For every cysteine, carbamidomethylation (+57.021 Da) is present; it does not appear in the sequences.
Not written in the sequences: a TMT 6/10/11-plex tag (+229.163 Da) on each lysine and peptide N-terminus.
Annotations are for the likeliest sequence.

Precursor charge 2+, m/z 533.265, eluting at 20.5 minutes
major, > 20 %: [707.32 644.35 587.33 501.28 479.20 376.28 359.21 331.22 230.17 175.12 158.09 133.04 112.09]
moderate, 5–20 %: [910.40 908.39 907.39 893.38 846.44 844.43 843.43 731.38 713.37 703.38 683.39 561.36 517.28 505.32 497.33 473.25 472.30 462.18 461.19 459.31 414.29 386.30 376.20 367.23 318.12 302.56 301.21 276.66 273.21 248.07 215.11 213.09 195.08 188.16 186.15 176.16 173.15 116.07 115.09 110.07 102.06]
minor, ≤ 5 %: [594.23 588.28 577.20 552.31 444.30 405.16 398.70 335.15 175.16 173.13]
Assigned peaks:
175.12  y1 +R
335.15  y2 +C
479.20  y4 +GS
594.23  y5 +D
707.32  y6 +L
359.21  b1 +E
472.30  b2 +L
587.33  b3 +D
644.35  b4 +G
731.38  b5 +S
158.09  y1-NH3
318.12  y2-NH3
405.16  y3-NH3
461.19  y4-H2O
462.18  y4-NH3
577.20  y5-NH3
713.37  b5-H2O
331.22  a1
444.30  a2
703.38  a5
248.07  int SC
102.06  imm(E)
112.09  imm(R-NH3)
133.04  imm(C(cam))
230.17  intact tag
Best candidate: ELDGSCR, very high
Mods: only the fixed ones
Monoisotopic mass: 1064.5123 Da
Explained intensity: 59%
Bond coverage: 6 of 6
Precursor neutral mass: 1064.515 Da

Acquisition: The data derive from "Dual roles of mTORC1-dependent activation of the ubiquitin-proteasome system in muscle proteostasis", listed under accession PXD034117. The sample material stems from Mus musculus. Recorded for this sample: material: skeletal muscle. For digestion, trypsin was used. Mass spectrometer: Q Exactive HF.